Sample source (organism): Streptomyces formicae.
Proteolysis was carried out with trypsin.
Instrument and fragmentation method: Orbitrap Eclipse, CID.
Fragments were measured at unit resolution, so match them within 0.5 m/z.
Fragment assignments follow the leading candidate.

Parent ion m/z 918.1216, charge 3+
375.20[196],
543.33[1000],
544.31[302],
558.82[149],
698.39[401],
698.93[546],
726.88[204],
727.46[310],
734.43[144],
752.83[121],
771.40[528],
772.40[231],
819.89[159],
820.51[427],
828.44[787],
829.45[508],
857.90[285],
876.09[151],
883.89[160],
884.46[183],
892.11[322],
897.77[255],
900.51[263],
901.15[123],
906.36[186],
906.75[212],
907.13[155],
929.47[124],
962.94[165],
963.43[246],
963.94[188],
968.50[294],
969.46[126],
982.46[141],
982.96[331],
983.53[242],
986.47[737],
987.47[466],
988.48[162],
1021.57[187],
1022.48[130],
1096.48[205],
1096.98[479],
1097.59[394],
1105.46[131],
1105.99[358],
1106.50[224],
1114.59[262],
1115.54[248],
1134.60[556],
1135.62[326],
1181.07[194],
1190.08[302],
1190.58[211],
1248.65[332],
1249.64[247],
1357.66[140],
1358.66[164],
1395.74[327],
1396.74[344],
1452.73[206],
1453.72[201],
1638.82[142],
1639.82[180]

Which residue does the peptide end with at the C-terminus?
Arginine, written R.

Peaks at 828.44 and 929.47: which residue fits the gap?
Subtraction gives 101.03, which matches the residue mass of threonine (T) (101.05).

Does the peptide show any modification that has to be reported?
Yes, the peptide has a TMTpro tag on the N-terminus.

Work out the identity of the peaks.
375.20 (y3 +AER); 543.33 (y5 +PA); 771.40 (y7 +PM); 828.44 (y8 +G); 929.47 (y9 +T); 986.47 (y10 +G); 1114.59 (y11 +Q); 1357.66 (y13 +GW); 752.83 (y14++ +F); 734.43 (b4); 1021.57 (b6 +WT); 1134.60 (b7 +L); 1248.65 (b8 +N); 1395.74 (b9 +F); 698.39 (b9++); 1452.73 (b10 +G); 726.88 (b10++); 1638.82 (b11 +W); 819.89 (b11++); 883.89 (b12++ +Q); 963.43 (b14++ +GT); 1105.99 (b17++ +GPM); 1190.08 (b19++ +PA); 968.50 (y10-H2O); 982.46 (b15-H2O++); 544.31 (y5 isotope); 772.40 (y7 isotope); 829.45 (y8 isotope); 987.47 (y10 isotope); 1022.48 (b6 isotope); 1135.62 (b7 isotope); 1249.64 (b8 isotope); 1396.74 (b9 isotope); 1453.72 (b10 isotope)

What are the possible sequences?
  (+304.21)-ISDNWTLNFGWQGTGPMPAAER (prob. 99%)

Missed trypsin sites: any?
No.

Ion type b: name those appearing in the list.
b4, b6, b7, b8, b9, b10, b11, b12, b14, b17 and b19.